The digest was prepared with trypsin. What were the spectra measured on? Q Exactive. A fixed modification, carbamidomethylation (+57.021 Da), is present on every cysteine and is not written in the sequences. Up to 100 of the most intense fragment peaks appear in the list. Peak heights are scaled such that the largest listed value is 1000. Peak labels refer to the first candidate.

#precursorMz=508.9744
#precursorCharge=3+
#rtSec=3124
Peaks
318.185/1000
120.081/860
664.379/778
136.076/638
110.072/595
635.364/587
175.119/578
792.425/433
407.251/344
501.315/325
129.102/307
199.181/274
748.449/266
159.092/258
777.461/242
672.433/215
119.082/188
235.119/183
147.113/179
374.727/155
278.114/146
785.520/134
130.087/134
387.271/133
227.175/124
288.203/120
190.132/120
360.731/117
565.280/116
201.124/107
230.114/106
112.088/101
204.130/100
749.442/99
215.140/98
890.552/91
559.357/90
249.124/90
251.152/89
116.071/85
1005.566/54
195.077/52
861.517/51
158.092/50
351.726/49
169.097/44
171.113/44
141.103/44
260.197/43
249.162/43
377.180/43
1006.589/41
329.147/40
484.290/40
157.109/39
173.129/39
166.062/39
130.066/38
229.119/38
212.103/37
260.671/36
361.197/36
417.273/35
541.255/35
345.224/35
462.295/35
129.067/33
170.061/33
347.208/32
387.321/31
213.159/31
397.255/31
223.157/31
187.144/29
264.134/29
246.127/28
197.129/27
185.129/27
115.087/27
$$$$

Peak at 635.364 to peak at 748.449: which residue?
Observed 113.085, residue mass 113.084, matched to leucine or isoleucine (L/I).

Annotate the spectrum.
175.119 = y1; 288.203 = y2; 387.271 = y3; 501.315 = y4; 664.379 = y5; 777.461 = y6; 890.552 = y7; 1005.566 = y8; 407.251 = b3; 204.130 = b3(2+); 260.671 = b4(2+); 635.364 = b5; 318.185 = b5(2+); 748.449 = b6; 374.727 = b6(2+); 157.109 = y1-H2O; 158.092 = y1-NH3; 484.290 = y4-NH3; 1006.589 = b8-H2O; 199.181 = internal LL-CO; 201.124 = internal LD-CO; 213.159 = internal VL; 223.157 = internal LH-CO; 227.175 = internal LL; 229.119 = internal LD; 251.152 = internal LH; 278.114 = internal YN; 377.180 = internal YNV; 110.072 = immonium H; 112.088 = immonium R-NH3; 136.076 = immonium Y

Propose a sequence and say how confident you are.
RLHLDLLYNVLR
Match confidence: 99%

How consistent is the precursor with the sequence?
The expected m/z is 508.9718, making the error +5.1 ppm.

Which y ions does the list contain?
y1, y2, y3, y4, y5, y6, y7 and y8.

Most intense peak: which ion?
mz=318.185; ion=b5(2+); description=the first 5 residues (RLHLD), charge 2+

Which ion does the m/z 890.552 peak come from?
Peak m/z 890.552 -> y7: the last 7 residues (LLYNVLR), charge 1+.